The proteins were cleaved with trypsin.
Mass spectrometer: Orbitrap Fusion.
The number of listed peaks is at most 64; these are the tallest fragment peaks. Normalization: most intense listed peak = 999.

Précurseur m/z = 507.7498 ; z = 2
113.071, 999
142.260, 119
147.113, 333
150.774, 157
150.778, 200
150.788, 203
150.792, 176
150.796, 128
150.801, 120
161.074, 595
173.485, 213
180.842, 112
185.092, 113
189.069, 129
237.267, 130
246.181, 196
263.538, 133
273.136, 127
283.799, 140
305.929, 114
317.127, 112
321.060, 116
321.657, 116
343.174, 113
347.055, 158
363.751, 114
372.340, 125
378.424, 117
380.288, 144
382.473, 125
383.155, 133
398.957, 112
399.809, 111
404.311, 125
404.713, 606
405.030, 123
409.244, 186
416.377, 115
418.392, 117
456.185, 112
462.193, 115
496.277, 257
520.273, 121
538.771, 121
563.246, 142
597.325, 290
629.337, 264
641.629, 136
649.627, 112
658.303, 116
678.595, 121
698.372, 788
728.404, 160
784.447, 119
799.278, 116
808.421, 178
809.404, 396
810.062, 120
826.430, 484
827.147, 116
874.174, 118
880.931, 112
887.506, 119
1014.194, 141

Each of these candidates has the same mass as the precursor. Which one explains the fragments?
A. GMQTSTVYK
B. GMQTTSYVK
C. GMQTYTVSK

Which one? B, GMQTTSYVK. Matched b and y ion counts: 7 for A, 9 for B and 6 for C.

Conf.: near certain, 99%
Marked peaks:
y_1	147.11
y_2	246.18
y_3	409.24
y_4	496.28
y_5	597.33
y_6	698.37
y_7	826.43
b_2	189.07
b_3	317.13
y_7-H2O	808.42
y_7-NH3	809.40
y_7-H2O^2	404.71
a_2	161.07